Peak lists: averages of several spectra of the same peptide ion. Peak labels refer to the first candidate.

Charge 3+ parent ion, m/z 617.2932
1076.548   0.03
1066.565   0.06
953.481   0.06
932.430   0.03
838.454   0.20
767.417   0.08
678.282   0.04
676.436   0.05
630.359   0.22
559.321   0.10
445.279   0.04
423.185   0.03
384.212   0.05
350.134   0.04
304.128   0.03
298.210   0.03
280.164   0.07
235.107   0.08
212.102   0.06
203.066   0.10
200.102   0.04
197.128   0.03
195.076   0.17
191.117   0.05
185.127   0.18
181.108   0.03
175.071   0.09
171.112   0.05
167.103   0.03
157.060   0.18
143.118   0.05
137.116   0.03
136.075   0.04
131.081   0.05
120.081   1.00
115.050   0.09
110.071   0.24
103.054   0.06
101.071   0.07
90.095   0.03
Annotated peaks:
203.066	b2 +SD
350.134	b3 +F
175.071	a2
101.071	imm. Q
110.071	imm. H
120.081	imm. F
Peptide call: SDFAQM(cam)LDAHANFLR(cam)
Chance of being right: 0.40
Competing matches: SDFAQMLDAH(cam)ANFLR(cam) (0.15)
Positional isomers that this scan does not fully resolve.

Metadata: The origin of the sample is Escherichia coli. Fragmentation was done with HCD.